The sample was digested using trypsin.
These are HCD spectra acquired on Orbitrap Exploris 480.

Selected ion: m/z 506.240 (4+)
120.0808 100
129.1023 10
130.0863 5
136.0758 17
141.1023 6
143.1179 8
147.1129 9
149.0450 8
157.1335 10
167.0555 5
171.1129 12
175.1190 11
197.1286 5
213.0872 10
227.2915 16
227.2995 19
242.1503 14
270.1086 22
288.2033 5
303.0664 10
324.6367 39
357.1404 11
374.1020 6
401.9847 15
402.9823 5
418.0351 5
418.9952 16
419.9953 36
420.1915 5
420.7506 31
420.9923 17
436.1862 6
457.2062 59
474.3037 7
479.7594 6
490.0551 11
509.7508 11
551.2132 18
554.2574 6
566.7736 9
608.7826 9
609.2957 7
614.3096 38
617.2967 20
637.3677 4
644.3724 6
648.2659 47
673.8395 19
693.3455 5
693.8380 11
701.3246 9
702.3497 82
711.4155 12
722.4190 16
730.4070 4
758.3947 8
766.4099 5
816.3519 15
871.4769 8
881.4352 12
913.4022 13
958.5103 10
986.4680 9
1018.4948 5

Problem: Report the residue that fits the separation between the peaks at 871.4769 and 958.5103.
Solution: Gap of 87.0334 observed, consistent with residue mass 87.0320 for serine (S).

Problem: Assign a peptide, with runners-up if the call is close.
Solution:
- IQLEHHISPGDFPDC(cam)Q(deam)K: confident

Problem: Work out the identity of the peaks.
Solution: 120.0808 imm F; 129.1023 y(1)-18; 130.0863 y(1)-17; 147.1129 y(1); 242.1503 b(2); 270.1086 internal PGD; 324.6367 y(5)(2+); 357.1404 internal SPGD; 436.1862 y(3); 479.7594 b(8)(2+); 551.2132 y(4); 614.3096 b(11)(2+); 648.2659 y(5); 758.3947 b(6); 871.4769 b(7); 958.5103 b(8)